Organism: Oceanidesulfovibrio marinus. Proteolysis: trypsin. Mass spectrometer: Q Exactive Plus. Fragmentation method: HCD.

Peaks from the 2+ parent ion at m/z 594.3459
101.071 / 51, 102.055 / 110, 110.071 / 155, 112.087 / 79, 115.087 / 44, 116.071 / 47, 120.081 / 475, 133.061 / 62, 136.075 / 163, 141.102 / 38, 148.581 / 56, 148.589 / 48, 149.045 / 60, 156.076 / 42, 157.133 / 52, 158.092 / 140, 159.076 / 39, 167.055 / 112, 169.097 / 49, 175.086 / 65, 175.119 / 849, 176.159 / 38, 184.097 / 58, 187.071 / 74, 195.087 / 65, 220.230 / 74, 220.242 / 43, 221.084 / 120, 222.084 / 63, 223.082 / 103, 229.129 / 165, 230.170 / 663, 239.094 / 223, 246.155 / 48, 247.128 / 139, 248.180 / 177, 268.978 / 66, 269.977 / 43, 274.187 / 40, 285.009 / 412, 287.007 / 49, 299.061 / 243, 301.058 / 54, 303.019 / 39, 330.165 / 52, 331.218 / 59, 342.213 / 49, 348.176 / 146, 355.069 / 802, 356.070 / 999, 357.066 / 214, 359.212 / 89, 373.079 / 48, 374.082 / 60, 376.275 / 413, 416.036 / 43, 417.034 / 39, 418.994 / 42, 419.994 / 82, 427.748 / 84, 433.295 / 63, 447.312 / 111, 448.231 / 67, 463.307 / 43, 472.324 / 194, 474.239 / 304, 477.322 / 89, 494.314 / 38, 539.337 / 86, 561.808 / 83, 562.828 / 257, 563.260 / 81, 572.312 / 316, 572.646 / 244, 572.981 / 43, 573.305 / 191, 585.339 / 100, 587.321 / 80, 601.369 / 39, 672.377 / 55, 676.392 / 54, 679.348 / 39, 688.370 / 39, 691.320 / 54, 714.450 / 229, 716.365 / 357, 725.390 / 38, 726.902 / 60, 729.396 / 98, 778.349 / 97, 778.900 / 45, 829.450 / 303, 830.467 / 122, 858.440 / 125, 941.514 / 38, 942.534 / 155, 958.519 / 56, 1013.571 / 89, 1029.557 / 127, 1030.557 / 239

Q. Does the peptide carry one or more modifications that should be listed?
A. Yes - a TMT 6/10/11-plex tag on the N-terminus.

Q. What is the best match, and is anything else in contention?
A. [TMT6plex]-EDIELLAR, 0.99

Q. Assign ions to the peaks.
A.
* 102.06 = imm E
* 112.09 = imm R-NH3
* 158.09 = y1-NH3
* 175.12 = y1
* 229.13 = y2-NH3
* 230.17 = cleaved tag
* 246.16 = y2
* 331.22 = a1
* 342.21 = y3-NH3
* 359.21 = b1
* 472.32 = y4
* 474.24 = b2
* 585.34 = prec-H2O 2+
* 587.32 = b3
* 601.37 = y5
* 688.37 = a4
* 714.45 = y6
* 716.37 = b4
* 829.45 = b5
* 942.53 = b6
* 1013.57 = b7
Looks chimeric with: [TMT6plex]-VEDVGEFSQDIC[Carbamidomethyl]R [z=3] - y3 448.23, y4 563.26, b3 573.31, b4 672.38, y5 691.32, b5 729.40, y6 778.35, b6 858.44